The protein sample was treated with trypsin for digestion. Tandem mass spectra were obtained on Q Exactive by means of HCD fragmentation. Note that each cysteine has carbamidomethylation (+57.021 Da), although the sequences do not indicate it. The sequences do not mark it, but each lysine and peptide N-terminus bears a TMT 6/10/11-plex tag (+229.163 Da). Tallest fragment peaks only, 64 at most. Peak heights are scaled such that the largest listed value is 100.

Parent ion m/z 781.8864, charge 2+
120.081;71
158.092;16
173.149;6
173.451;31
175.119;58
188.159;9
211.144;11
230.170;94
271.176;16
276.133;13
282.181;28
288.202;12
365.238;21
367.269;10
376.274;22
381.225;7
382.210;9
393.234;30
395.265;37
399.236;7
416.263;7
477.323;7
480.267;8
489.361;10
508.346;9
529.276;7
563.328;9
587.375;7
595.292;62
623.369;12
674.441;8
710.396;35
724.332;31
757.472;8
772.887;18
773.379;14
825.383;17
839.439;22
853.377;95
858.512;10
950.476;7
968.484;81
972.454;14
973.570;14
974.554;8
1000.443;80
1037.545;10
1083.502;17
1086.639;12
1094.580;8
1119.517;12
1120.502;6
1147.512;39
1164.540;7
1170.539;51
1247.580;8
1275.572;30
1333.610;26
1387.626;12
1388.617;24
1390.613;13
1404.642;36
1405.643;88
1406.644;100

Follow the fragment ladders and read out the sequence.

Taking the precursor at m/z 781.8864 with its charge of 2+, we get a neutral mass of 1561.758 Da.

Start at 19.018 (water plus a proton) and follow the y series from the C-terminus:
y1 175.119: +156.101 = R
y2 288.202: +113.083 = L/I
y3 416.263: +128.061 = Q
y4 563.328: +147.065 = F
y5 710.396: +147.068 = F
y6 839.439: +129.043 = E
y7 968.484: +129.045 = E
y8 1083.502: +115.018 = D
y9 1170.539: +87.037 = S
End of the y ladder to MH+: 392.23 = Y with the terminal +229.16

b ions: N-terminus first, starting mass one proton (1.007):
b1 393.234: +392.227 = Y with the terminal +229.16
b2 480.267: +87.033 = S
b3 595.292: +115.025 = D
b4 724.332: +129.040 = E
b5 853.377: +129.045 = E
b6 1000.443: +147.066 = F
b7 1147.512: +147.069 = F
b8 1275.572: +128.060 = Q
Taking water and the last b ion from MH+ leaves 269.18 = a gap that may be L/I + R (this step gives no order)

The match is YSDEEFFQIR (calculated mass 1561.762 Da). Telling L from I takes more than these masses.

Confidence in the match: 0.99
Ion assignments: y1 +R (175.119) | y2 +I (288.202) | y3 +Q (416.263) | y4 +F (563.328) | y5 +F (710.396) | y6 +E (839.439) | y7 +E (968.484) | y8 +D (1083.502) | y9 +S (1170.539) | b1 +Y (393.234) | b2 +S (480.267) | b3 +D (595.292) | b4 +E (724.332) | b5 +E (853.377) | b6 +F (1000.443) | b7 +F (1147.512) | b8 +Q (1275.572) | y1-NH3 (158.092) | y2-NH3 (271.176) | y3-NH3 (399.236) | y7-H2O (950.476) | a1 (365.238) | a5 (825.383) | a6 (972.454) | a7 (1119.517) | a8 (1247.580) | prec-H2O^2 (772.887) | prec-NH3^2 (773.379) | internal FQ (276.133) | F immonium (120.081) | cleaved tag (230.170)